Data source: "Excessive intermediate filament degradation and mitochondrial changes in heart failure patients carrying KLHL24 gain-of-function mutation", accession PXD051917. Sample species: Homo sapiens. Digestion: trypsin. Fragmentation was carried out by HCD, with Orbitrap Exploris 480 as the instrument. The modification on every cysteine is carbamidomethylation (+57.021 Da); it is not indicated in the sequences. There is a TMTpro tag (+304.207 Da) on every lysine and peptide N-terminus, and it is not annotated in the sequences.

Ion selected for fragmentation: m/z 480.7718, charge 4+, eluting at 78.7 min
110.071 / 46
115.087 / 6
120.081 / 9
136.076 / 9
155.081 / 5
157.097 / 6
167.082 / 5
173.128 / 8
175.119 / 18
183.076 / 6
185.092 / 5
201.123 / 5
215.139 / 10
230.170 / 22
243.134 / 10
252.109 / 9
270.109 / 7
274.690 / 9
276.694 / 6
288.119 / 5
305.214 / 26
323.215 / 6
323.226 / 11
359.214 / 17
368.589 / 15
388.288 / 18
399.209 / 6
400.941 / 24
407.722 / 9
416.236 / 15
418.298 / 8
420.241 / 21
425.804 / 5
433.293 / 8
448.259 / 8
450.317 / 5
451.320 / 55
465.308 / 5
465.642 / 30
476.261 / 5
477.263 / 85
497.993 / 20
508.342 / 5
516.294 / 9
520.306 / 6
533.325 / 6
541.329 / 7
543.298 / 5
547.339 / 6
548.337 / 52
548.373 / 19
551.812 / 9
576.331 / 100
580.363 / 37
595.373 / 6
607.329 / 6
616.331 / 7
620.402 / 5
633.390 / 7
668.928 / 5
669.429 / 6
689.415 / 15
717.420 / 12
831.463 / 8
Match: DGVIEASINHEK (prob. 0.99)
Monoisotopic mass: 1919.0609 Da | Mass error: -1.5 ppm | Protein: 26S proteasome non-ATPase regulatory subunit 3 (PSMD3, O43242) | Taxon: Homo sapiens | Precursor neutral mass: 1919.058 Da
Explained peaks: [(576.33, "b3"), (477.26, "b2"), (451.32, "y1"), (548.34, "a3"), (110.07, "H immonium"), (580.36, "y2"), (305.21, "whole tag"), (420.24, "b1"), (359.21, "y3^2+"), (689.42, "b4"), (416.24, "y4^2+"), (717.42, "y3"), (215.14, "internal IE-CO"), (243.13, "internal IE"), (252.11, "internal NH"), (551.81, "y7^2+"), (516.29, "y6^2+"), (407.72, "y4-NH3^2+"), (831.46, "y4"), (173.13, "internal SI-CO"), (616.33, "y8^2+"), (270.11, "internal EAS-H2O"), (607.33, "y8-H2O^2+"), (157.10, "internal GV"), (543.30, "y7-NH3^2+"), (201.12, "internal SI"), (288.12, "internal EAS")]